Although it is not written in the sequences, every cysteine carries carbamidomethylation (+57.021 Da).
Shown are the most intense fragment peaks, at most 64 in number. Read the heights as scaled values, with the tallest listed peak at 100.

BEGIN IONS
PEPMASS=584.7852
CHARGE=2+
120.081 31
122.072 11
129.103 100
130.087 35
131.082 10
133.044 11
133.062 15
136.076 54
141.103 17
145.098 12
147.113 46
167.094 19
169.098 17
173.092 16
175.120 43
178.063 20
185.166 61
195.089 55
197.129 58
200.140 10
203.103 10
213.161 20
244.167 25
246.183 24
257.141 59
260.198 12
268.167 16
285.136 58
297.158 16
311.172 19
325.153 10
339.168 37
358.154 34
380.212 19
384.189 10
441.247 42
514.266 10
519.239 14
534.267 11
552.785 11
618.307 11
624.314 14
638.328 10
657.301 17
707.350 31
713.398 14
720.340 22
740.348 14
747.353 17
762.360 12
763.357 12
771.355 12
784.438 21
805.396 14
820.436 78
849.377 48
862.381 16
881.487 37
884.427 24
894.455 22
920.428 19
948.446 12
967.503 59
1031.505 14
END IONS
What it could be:
1) HFLM(+15.99)SAQYR (near certain)
Formula: C52H77N15O14S; Calculated mass: 1167.5495 Da; Explained intensity: 31%; Cleavages seen: 5 of 8; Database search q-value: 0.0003; Residues the ladder does not order: S5-Y8
Marked peaks:
  820.436 y7-CH4SO
  967.503 y8-CH4SO
  257.141 a2
  285.136 b2
  136.076 immonium Y
  175.120 y1
  120.081 immonium F
  707.350 y6-CH4SO
  884.427 y7
  380.212 b3-H2O
  1031.505 y8
  624.314 y5
  771.355 y6
  552.785 precursor-CH4SO++

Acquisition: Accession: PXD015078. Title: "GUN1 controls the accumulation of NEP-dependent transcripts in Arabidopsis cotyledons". The biological material was derived from Arabidopsis thaliana. Sample conditions: strain: Col-0; genotype: wild type; material: seedlings (cotyledons); treatment: none (no lincomycin); time: 6 days after sowing; extract: soluble protein fraction. The digesting enzyme was trypsin. Acquisition was done on Q Exactive.